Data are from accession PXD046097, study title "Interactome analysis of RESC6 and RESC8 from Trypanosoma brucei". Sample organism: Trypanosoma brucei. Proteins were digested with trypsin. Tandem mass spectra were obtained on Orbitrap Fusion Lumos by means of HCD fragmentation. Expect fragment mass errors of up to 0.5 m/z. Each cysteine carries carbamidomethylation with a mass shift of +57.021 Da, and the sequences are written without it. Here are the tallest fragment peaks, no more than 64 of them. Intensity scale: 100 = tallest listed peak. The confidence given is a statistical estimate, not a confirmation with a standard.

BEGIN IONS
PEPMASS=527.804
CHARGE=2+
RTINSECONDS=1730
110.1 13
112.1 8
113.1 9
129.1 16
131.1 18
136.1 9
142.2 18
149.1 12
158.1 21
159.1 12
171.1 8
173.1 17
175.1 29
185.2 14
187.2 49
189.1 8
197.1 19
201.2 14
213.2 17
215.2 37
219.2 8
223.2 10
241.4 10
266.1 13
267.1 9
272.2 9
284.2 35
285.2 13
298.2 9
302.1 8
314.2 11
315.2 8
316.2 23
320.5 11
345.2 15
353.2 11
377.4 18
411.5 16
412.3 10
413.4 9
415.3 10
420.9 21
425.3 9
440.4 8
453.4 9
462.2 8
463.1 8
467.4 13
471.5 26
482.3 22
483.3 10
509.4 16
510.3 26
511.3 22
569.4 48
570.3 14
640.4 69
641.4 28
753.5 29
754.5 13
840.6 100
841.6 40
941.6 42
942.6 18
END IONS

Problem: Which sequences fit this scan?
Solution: ITSLASHGLR [high]

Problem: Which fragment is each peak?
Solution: 110.1 [H immonium], 175.1 [y1], 187.2 [a2], 197.1 [b2-H2O], 215.2 [b2], 284.2 [b3-H2O], 302.1 [b3], 345.2 [y3], 377.4 [y7(2+)], 415.3 [b4], 420.9 [y8(2+)], 471.5 [y9(2+)], 482.3 [y4], 569.4 [y5], 570.3 [y5 M+1], 640.4 [y6], 641.4 [y6 M+1], 753.5 [y7], 754.5 [y7 M+1], 840.6 [y8], 841.6 [y8 M+1], 941.6 [y9], 942.6 [y9 M+1]